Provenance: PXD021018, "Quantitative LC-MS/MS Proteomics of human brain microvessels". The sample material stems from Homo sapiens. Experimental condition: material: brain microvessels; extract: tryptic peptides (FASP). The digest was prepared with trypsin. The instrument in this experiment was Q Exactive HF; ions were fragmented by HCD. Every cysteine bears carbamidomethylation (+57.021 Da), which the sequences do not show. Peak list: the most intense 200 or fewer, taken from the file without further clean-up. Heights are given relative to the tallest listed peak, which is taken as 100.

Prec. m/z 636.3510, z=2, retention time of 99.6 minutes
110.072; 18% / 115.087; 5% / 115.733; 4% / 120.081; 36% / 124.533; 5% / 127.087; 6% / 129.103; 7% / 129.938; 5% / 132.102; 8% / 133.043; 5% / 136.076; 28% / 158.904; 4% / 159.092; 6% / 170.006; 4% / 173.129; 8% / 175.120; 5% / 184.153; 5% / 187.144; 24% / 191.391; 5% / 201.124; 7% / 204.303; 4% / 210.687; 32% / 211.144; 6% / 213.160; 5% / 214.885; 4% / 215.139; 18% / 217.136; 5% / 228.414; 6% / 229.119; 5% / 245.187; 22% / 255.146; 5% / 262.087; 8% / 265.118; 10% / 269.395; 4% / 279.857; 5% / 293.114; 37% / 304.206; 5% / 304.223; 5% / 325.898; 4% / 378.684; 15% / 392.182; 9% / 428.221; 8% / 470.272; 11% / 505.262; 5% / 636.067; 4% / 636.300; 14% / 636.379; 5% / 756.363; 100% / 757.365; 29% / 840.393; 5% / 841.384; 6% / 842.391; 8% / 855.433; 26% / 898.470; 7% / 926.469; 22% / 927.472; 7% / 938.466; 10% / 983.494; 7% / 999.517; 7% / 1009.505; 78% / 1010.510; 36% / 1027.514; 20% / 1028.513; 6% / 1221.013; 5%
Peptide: RDVVGNDVATIL (confidence 0.99)
Modifications: none; Formula: C54H94N16O19; Error: -0.5 ppm; Stretches of unproven order: R1-V4, G5-D7
Explained peaks:
y1	132.102
int(TI-CO)	187.144
int(TI)	215.139
y2	245.187
b7^2	378.684
b8^2	428.221
b4	470.272
b10-H2O^2	505.262
b7	756.363
b7 isotope	757.365
b8	855.433
a9	898.470
b9	926.469
b9 isotope	927.472
a10	999.517
b10-H2O	1009.505
b10-H2O isotope	1010.510
b10	1027.514
b10 isotope	1028.513